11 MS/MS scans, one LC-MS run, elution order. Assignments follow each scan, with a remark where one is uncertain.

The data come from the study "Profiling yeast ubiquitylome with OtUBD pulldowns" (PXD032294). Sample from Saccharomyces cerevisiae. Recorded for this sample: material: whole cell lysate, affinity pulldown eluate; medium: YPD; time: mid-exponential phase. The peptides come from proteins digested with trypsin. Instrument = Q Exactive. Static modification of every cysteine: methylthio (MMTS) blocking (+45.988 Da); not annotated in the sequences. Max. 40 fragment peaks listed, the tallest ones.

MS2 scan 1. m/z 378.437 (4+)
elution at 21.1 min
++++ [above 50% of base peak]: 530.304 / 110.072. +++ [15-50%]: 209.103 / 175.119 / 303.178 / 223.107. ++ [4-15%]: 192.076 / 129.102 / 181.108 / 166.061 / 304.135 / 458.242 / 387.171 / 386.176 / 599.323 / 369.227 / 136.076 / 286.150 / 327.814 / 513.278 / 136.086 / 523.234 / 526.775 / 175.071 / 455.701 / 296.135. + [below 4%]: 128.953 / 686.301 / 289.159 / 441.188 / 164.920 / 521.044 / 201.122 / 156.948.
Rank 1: AHSYHNRN(deam)GGLQR, 0.95; alternatively AHSYHN(deam)RNGGLQR, 0.05
These differ only in where the modification sits.
PTMs: deamidation on N8 | Calculated monoisotopic mass: 1509.7185 Da | Explained intensity: 70%
Matched peaks (top candidate):
- y1, 175.119
- y2, 303.178
- y5, 530.304
- y8^2, 458.242
- y9^2, 526.775
- b2, 209.103
- b3, 296.135
- b8^3, 327.814
- y2-NH3, 286.150
- y5-NH3, 513.278
- b4-H2O, 441.188
- a2, 181.108
- internal NRN(deam), 386.176
- internal HNRN(deam), 523.234
- imm(H), 110.072
- imm(Y), 136.076

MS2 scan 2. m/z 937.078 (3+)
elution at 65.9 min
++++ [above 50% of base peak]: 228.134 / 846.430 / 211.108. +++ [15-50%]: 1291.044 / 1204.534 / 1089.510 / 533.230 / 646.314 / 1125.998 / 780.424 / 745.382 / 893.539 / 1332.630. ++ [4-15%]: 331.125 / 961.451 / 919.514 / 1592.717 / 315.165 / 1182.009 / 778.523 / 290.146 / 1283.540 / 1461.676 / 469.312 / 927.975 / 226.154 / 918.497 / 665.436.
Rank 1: VQSDQGTEDQQMEKDQDTVINEDR isolated at M+1, 0.99
PTMs: none | Calculated monoisotopic mass: 2807.2152 Da | Explained intensity: 80% | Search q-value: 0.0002
Matched peaks:
- y2, 290.146
- y4, 533.230
- y5, 646.314
- y6, 745.382
- y7, 846.430
- y8, 961.451
- y9, 1089.510
- y10, 1204.534
- y11, 1332.630
- y12, 1461.676
- y13, 1592.717
- y19^2, 1125.998
- y22^2, 1291.044
- b2, 228.134
- b3, 315.165
- b2-NH3, 211.108
- internal QSD, 331.125

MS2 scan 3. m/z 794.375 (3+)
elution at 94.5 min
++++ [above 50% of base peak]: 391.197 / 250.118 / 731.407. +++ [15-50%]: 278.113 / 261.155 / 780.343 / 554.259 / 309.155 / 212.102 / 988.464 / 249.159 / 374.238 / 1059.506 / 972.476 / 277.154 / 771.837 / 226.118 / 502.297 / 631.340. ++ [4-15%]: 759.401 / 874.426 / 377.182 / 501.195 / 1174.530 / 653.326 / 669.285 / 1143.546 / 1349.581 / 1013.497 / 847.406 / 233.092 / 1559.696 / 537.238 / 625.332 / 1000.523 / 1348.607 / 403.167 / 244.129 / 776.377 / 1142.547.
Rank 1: NYLYVPAPNSSDANDQEQINK isolated at M+1, 0.99
PTMs: none | Calculated monoisotopic mass: 2379.0979 Da | Explained intensity: 75% | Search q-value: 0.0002
Matched peaks:
- y2, 261.155
- y3, 374.238
- y4, 502.297
- y5, 631.340
- y6, 759.401
- y7, 874.426
- y8, 988.464
- y9, 1059.506
- y10, 1174.530
- y12, 1348.607
- y14, 1559.696
- y14^2, 780.343
- b2, 278.113
- b3, 391.197
- b4, 554.259
- b5, 653.326
- y2-NH3, 244.129
- y14-NH3^2, 771.837
- b4-NH3, 537.238
- a2, 250.118
- a5, 625.332
- internal PN, 212.102
- internal YL-CO, 249.159
- internal YL, 277.154
- internal DQEQ, 501.195

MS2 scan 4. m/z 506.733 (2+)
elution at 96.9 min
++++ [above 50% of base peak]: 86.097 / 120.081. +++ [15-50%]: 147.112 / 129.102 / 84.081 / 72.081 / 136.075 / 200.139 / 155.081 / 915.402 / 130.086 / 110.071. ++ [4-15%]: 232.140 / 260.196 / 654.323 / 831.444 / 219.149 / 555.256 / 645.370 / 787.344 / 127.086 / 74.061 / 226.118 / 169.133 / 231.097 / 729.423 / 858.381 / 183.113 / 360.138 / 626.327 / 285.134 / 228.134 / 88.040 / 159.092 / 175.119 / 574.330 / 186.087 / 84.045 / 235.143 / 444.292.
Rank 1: PGAGCSSFLK, 0.99
PTMs: only the fixed ones | Calculated monoisotopic mass: 1011.4518 Da | Explained intensity: 57% | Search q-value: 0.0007
Matched peaks:
- y1, 147.112
- y2, 260.196
- y7, 787.344
- y8, 858.381
- y9, 915.402
- b2, 155.081
- b3, 226.118
- y1-H2O, 129.102
- y1-NH3, 130.086
- a2, 127.086
- internal GAG, 186.087
- imm(K-NH3), 84.081
- imm(L/I), 86.097
- imm(F), 120.081

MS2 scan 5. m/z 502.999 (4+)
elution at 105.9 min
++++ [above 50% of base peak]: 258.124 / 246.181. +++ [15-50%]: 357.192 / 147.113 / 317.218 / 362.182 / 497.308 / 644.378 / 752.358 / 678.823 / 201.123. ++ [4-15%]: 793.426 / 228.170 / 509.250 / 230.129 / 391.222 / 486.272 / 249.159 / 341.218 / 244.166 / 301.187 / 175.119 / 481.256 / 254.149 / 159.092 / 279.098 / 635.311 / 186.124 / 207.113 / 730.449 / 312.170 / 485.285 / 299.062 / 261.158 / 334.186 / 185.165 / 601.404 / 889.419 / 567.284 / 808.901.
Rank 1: LYDIFSHSRPSWESQR isolated at M+1, 0.90
PTMs: none | Calculated monoisotopic mass: 2006.9599 Da | Explained intensity: 13% | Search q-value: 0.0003
Matched peaks:
- y1, 175.119
- y7, 889.419
- y10^2, 635.311
- y11^2, 678.823
- y12^2, 752.358
- y13^2, 808.901
- a2, 249.159
- imm(W), 159.092

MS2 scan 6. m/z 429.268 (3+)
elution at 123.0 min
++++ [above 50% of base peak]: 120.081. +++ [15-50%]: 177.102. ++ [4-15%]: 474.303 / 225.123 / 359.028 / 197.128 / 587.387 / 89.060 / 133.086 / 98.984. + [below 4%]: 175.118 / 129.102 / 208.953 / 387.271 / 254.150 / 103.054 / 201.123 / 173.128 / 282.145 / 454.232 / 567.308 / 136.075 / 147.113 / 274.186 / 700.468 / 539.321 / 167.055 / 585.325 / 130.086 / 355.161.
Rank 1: EKDVIILSLVR isolated at M+1, 0.99
PTMs: none | Calculated monoisotopic mass: 1283.7813 Da | Explained intensity: 15% | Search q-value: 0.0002
Matched peaks:
- y1, 175.118
- y2, 274.186
- y3, 387.271
- y4, 474.303
- y5, 587.387
- y6, 700.468
- b5, 585.325
- b3-H2O, 355.161
- b4-H2O, 454.232
- b5-H2O, 567.308

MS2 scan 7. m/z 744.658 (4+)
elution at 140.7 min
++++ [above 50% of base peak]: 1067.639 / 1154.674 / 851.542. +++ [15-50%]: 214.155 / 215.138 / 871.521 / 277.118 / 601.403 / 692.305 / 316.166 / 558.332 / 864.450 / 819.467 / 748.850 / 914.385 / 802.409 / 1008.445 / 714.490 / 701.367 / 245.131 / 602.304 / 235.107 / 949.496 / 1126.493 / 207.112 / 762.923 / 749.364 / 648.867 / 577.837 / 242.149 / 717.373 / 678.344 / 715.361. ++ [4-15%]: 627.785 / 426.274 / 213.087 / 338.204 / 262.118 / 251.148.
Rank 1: QIDDKLTVTDAHLVEGM(ox)QLHLVLTLR isolated at M+1, 0.90
PTMs: oxidation on M17 | Calculated monoisotopic mass: 2973.5957 Da | Explained intensity: 28% | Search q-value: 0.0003
Matched peaks:
- y5, 601.403
- y6, 714.490
- y7, 851.542
- y7^2, 426.274
- y11^2, 648.867
- y13^2, 762.923
- y14^2, 819.467
- y25^3, 949.496
- b2, 242.149
- b13-NH3^2, 717.373
- a2, 214.155

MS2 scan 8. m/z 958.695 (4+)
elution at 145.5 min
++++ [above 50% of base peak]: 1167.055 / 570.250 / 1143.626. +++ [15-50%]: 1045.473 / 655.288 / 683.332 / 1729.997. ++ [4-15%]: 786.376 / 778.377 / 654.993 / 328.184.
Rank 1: DVIESELEEFGSYPGYNNEEEEKPSLEEELAKK isolated at M+1, 0.60; alternatively another sequence or form, 0.40
Matched peaks:
- y10, 1143.626
- y20^2, 1167.055
- y20^3, 778.377
- b3, 328.184
- b7, 786.376
- b6-H2O, 655.288

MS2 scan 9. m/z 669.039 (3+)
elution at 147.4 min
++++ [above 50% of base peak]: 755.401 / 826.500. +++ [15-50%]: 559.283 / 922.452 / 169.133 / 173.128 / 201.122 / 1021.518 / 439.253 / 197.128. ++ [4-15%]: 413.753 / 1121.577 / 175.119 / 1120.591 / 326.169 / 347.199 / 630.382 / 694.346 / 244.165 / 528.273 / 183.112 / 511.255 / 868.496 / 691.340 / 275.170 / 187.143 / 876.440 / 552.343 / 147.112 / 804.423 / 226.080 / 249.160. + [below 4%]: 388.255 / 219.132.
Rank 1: SLNNVYLSSSIPVELIQK isolated at M+1, 0.99
PTMs: none | Calculated monoisotopic mass: 2003.0939 Da | Explained intensity: 38% | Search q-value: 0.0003
Matched peaks:
- y1, 147.112
- y2, 275.170
- y3, 388.255
- y5, 630.382
- y7, 826.500
- y7^2, 413.753
- b2, 201.122
- b5, 528.273
- b6, 691.340
- b7, 804.423
- b2-H2O, 183.112
- b5-NH3, 511.255
- a2, 173.128
- internal PVE, 326.169
- internal IPVE, 439.253

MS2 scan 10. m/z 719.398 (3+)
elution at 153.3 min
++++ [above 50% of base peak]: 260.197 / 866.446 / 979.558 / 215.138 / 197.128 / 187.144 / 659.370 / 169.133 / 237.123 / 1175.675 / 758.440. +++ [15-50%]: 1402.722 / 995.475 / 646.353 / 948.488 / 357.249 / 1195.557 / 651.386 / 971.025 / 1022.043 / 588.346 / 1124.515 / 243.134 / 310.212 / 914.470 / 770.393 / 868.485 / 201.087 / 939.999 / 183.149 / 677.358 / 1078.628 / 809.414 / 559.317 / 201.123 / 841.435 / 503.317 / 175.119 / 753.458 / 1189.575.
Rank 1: LTLEEGRDFLLDHLKDIK isolated at M+1, 0.90
PTMs: none | Calculated monoisotopic mass: 2154.1685 Da | Explained intensity: 38% | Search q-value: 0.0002
Matched peaks:
- y2, 260.197
- y4, 503.317
- y6, 753.458
- y7, 868.485
- y16^2, 971.025
- b2, 215.138
- b8, 914.470
- b12, 1402.722
- b13^2, 770.393
- b16^2, 948.488
- y14-NH3^2, 841.435
- b2-H2O, 197.128
- b3-H2O, 310.212
- a2, 187.144

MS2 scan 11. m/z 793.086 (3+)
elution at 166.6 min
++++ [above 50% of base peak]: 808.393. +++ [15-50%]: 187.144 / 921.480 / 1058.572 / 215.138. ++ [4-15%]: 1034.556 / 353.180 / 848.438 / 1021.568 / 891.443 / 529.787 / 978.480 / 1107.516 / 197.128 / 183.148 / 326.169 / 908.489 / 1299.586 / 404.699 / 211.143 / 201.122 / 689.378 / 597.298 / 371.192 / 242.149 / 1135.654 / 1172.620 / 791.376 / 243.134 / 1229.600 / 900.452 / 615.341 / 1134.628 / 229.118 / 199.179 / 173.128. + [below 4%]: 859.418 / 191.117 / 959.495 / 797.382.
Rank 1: ELQPIDFLDTGLLLPNTSFSR isolated at M+1, 0.90
PTMs: none | Calculated monoisotopic mass: 2375.2373 Da | Explained intensity: 56% | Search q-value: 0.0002
Matched peaks:
- y5, 597.298
- y7, 808.393
- y7^2, 404.699
- y8, 921.480
- y9, 1034.556
- b2, 243.134
- b3, 371.192
- b11, 1229.600
- y7-NH3, 791.376
- b3-H2O, 353.180
- a2, 215.138
- internal PI-CO, 183.148
- internal ID-CO, 201.122
- internal PI, 211.143
- internal ID, 229.118
- internal LQ, 242.149
- internal PID, 326.169